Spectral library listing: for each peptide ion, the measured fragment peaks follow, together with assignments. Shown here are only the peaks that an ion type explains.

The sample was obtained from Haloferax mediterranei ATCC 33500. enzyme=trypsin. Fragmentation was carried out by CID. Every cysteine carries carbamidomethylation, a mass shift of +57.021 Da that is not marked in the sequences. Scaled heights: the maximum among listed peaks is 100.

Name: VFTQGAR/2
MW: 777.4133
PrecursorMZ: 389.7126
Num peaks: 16
72.081 42 imm. V
120.080 41 imm. F
219.150 60 a2
247.145 75 b2
249.122 7 int. FT
257.638 15 y5-H2O(2+)
303.179 12 y3
331.170 15 y6-H2O(2+)
348.194 29 b3
380.709 50 precursor-H2O(2+)
431.240 6 y4
476.248 6 b4
514.279 7 y5-H2O
515.260 12 b5-H2O
532.281 100 y5
679.346 22 y6
ID confidence: 0.90